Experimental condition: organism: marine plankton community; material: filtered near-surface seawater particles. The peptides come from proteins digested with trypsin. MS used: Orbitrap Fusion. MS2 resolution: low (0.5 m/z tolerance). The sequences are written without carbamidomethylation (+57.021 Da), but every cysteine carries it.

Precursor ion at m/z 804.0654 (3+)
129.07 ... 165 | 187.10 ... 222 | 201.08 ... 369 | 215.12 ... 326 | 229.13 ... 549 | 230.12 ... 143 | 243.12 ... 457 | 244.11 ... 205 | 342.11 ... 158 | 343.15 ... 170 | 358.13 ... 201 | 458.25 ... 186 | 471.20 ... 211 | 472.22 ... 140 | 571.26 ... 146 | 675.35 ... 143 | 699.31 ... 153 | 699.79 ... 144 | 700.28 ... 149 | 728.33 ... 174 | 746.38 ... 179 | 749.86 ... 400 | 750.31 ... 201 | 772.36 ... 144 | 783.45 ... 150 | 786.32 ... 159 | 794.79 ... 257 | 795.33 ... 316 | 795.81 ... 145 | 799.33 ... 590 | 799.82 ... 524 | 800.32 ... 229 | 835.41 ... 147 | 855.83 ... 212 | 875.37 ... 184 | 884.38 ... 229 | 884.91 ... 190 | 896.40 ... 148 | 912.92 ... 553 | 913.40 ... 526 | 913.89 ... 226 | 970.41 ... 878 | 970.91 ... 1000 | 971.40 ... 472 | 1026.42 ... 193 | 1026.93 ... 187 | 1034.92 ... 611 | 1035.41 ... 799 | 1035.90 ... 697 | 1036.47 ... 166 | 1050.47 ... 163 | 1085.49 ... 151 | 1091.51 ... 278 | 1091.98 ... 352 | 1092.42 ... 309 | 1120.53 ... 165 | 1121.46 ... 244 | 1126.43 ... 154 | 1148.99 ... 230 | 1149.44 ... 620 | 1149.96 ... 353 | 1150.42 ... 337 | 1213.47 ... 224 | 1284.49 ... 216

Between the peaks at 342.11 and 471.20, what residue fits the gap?
The gap is 129.09, which matches glutamate (E), residue mass 129.04.

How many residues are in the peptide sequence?
Number of residues: 24.

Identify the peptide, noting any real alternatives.
1) IDIEDGGIVTIASHDGAAAEEAQK	99%

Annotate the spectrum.
y1-H2O 129.07; a2 201.08; b2 229.13; b3 342.11; y4-NH3 458.25; b4 471.20; y17+++ 571.26; y6 675.35; y14++ 699.31; y7-H2O or y22+++ 728.33; y7 746.38; y15++ 749.86; b8-H2O 795.33; y16++ 799.33; y17++ 855.83; y18++ 884.91; y19++ 912.92; y20++ 970.91; y21++ 1035.41; y22++ 1091.98; y11 1126.43; y23++ 1149.44; y12 1213.47; y13 1284.49

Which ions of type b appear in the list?
b2, b3 and b4.

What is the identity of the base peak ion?
The peak at m/z 970.91 is assigned to y20++, which represents the last 20 residues (DGGIVTIASHDGAAAEEAQK), charge 2+.